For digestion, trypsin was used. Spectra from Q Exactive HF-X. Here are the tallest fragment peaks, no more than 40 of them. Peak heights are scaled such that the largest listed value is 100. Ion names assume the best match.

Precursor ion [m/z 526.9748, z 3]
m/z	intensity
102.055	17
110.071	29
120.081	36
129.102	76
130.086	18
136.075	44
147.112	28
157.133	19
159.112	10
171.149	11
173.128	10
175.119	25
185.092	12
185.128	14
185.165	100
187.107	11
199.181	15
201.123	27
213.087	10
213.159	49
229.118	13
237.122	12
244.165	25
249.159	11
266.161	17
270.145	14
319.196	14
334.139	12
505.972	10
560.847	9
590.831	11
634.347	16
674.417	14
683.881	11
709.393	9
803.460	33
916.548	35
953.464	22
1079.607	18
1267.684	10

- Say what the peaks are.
  147.112 = y1 +K | 319.196 = y3 +AT | 674.417 = y6 +NLK | 803.460 = y7 +E | 916.548 = y8 +L | 1079.607 = y9 +Y | 590.831 = y10(2+) +T | 1267.684 = y11 +S | 634.347 = y11(2+) | 683.881 = y12(2+) +V | 213.159 = b2 +IV | 129.102 = y1-H2O | 130.086 = y1-NH3 | 185.165 = a2 | 159.112 = VS-CO internal | 187.107 = VS internal | 102.055 = E immonium | 136.075 = Y immonium

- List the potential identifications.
  1. IVVSTYLENLKATK (99%)

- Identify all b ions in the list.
  b2.